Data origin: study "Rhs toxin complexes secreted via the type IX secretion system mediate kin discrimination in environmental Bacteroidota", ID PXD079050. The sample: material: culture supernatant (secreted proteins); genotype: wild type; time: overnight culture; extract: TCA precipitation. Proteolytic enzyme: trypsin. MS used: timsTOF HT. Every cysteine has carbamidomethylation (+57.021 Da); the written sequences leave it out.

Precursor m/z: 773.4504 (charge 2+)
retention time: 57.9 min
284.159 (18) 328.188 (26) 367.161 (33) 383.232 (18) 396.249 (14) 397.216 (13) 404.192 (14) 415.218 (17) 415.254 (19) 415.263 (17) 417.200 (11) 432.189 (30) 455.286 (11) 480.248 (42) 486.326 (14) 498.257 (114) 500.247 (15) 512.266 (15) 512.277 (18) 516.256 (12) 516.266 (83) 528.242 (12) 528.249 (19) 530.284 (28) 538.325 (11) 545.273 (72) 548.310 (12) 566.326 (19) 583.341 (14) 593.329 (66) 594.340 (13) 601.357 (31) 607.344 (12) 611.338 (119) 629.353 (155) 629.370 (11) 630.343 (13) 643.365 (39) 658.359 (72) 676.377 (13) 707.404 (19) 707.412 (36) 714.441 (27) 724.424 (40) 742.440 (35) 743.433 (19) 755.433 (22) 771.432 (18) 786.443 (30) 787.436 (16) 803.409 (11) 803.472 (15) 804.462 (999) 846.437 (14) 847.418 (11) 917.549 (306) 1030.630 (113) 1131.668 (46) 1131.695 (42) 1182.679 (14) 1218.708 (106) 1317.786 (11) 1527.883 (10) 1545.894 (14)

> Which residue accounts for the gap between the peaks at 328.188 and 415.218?
The step is 87.030; serine (S) has residue mass 87.032 and matches it.

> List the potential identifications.
IDVSTLIPGNYILK (confidence 0.99)

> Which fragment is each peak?
y6 at 707.412, y7 at 804.462, y8 at 917.549, y9 at 1030.630, y10 at 1131.668, y11 at 1218.708, y12 at 1317.786, b3 at 328.188, b4 at 415.218, b5 at 516.266, b6 at 629.353, b7 at 742.440, y7-NH3 at 787.436, b4-H2O at 397.216, b5-H2O at 498.257, b6-H2O at 611.338, b7-H2O at 724.424, a6 at 601.357, a7 at 714.441, precursor at 1545.894, int(STLI) at 415.254, int(PGNY) at 432.189, int(PGNYI) at 545.273, int(PGNYIL) at 658.359

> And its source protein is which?
T9SS C-terminal target domain-containing protein (D1632_01350, A0A3M7LEQ2), residues 287 to 300.

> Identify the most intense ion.
m/z 804.462, ion y7, the last 7 residues (PGNYILK), charge 1+.